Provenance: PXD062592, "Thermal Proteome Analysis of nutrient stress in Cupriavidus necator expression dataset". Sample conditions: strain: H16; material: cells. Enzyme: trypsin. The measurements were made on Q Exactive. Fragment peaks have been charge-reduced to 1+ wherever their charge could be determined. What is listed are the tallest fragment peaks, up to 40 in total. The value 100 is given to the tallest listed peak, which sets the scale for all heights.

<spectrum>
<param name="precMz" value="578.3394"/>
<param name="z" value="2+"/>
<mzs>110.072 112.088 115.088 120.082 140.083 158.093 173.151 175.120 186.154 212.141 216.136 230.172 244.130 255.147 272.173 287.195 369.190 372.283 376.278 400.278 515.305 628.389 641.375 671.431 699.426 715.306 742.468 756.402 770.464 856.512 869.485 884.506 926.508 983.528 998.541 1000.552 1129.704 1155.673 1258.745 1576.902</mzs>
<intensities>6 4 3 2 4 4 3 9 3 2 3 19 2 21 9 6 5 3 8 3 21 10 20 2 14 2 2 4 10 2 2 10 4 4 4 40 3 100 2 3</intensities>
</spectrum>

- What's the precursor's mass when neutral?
  Take the m/z, subtract 1.00728, multiply what remains by 2, and you get 1154.664 Da.

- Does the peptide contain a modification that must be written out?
  Yes, namely a TMT 6/10/11-plex tag on the N-terminus.

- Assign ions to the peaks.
  Imm-R-NH3 (112.09), y1-NH3 (158.09), y1 (175.12), cleaved tag (230.17), y2-NH3 (255.15), y2 (272.17), b1 (287.20), y3-NH3 (369.19), a2 (372.28), b2 (400.28), b3 (515.31), b4 (628.39), y6 (641.38), a5 (671.43), b5 (699.43), a6 (742.47), y7 (756.40), b6 (770.46), a7 (856.51), y8 (869.49), b7 (884.51), precursor (1155.67)

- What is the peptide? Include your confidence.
  [TMT6plex]-GLDLAANPR
Assignment confidence: secure, 99%